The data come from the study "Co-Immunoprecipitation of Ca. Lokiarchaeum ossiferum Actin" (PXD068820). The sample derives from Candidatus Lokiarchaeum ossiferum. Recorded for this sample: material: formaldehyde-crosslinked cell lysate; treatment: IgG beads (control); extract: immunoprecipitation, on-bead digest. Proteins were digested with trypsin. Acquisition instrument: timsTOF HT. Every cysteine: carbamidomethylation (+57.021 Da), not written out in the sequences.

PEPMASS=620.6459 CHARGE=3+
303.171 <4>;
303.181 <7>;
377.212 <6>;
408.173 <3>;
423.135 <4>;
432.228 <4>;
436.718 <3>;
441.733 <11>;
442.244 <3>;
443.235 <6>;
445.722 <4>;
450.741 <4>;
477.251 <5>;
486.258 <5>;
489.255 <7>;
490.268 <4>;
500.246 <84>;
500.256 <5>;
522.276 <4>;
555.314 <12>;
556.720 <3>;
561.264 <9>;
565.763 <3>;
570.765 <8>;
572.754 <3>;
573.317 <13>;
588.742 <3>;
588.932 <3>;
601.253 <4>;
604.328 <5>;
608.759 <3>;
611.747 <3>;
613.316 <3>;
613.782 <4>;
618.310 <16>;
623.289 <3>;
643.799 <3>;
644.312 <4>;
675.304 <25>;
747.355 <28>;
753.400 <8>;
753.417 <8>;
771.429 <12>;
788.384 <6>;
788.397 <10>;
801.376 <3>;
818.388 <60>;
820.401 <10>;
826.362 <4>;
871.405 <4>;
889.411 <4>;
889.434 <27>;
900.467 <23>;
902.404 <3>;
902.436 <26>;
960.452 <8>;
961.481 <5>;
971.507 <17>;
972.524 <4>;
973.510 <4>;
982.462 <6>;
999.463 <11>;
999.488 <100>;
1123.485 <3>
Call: KIETTPTEAAAEENVEK
Confidence in the match: 90%
Theoretical neutral mass: 1858.9160 Da; Precursor error: -0.1 ppm; From protein: Methionine aminopeptidase (NEF87_004454, A0ABY6I018); Location: 7-23; Measured neutral mass: 1858.916 Da
Annotated peaks: 818.388 = y7+, 747.355 = y6+, 889.434 = y8+, 900.467 = b8+, 971.507 = b9+, 618.310 = y5+, 573.317 = b5+, 555.314 = b5-H2O+, 771.429 = b7+, 441.733 = b8-H2O++, 960.452 = y9+, 753.417 = b7-H2O+, 377.212 = b7-H2O++, 477.251 = b9-H2O++, 486.258 = b9++, 450.741 = b8++, 871.405 = y8-H2O+, 644.312 = y12++, 801.376 = y7-NH3+